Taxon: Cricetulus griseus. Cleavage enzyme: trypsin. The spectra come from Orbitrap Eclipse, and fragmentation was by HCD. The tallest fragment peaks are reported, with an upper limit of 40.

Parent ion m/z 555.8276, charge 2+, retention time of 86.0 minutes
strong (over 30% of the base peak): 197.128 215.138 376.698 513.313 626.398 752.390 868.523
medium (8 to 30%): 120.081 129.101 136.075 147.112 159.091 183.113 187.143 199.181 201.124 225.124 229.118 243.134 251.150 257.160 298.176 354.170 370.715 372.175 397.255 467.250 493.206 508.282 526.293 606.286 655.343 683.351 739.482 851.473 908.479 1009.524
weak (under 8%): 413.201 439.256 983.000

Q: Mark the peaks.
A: y4 (513.31); y4++ (257.16); y5 (626.40); y6 (739.48); y7 (868.52); b2 (243.13); b3 (372.18); b2-H2O (225.12); b4-H2O (467.25); a2 (215.14)

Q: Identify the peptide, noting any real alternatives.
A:
  EIEIIPLQR [99%]

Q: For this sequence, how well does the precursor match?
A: Using the theoretical m/z of 555.8295, one obtains an error of -3.4 ppm.

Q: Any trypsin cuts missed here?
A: Missed sites: 0.

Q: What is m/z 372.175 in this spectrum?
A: m/z 372.175 corresponds to b3, i.e. the first 3 residues (EIE), charge 1+.

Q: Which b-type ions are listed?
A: b2 and b3.